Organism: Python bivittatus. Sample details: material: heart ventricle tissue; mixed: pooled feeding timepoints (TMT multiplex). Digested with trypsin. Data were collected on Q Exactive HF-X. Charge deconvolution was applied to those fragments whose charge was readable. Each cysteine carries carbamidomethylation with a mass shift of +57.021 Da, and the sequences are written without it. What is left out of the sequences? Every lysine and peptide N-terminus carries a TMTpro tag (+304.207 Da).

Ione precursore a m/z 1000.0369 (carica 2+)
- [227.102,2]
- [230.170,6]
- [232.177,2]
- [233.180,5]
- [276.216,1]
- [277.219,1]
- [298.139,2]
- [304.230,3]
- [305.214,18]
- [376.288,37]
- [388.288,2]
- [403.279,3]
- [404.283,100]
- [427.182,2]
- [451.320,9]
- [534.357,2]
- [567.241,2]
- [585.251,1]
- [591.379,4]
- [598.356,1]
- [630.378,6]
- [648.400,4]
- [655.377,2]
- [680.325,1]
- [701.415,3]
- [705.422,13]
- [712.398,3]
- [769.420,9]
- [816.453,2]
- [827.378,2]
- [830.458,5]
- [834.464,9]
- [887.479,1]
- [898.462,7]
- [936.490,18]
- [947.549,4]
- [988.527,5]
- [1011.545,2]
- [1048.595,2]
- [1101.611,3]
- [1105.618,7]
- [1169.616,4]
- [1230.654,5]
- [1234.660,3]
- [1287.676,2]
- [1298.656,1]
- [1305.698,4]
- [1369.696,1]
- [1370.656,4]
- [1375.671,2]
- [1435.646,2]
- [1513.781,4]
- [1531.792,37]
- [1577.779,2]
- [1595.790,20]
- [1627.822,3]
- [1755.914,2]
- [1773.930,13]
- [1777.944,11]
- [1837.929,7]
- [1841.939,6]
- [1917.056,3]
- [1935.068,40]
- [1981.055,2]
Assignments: 227.10 [int. PE], 298.14 [int. PEA], 305.21 [tag ion], 376.29 [a1], 404.28 [b1], 427.18 [int. PEAE], 451.32 [y1], 534.36 [y2-CH4SO], 585.25 [int. PEAEGT], 591.38 [y3-CH4SO], 598.36 [y2], 630.38 [b3], 648.40 [y4-CH4SO], 655.38 [y3], 701.42 [b4], 705.42 [y5-CH4SO], 712.40 [y4], 769.42 [y5], 830.46 [b5], 834.46 [y6-CH4SO], 887.48 [b6], 898.46 [y6], 947.55 [y7-CH4SO], 988.53 [b7], 1011.55 [y7], 1048.60 [y8-CH4SO], 1101.61 [b8], 1105.62 [y9-CH4SO], 1169.62 [y9], 1230.65 [b9], 1234.66 [y10-CH4SO], 1287.68 [b10], 1298.66 [y10], 1305.70 [y11-CH4SO], 1369.70 [y11], 1531.79 [y13-CH4SO], 1577.78 [y13-H2O], 1595.79 [y13]
Candidate sequences: {"VPEAEGTIEGGGM[Oxidation]K": "99%"}
PTMs: oxidation on M13; Calculated mass: 1998.0589 Da; Intensity explained: 70%; Bonds covered: 12 of 13; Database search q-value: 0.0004; Order not shown by the fragments: P2-E3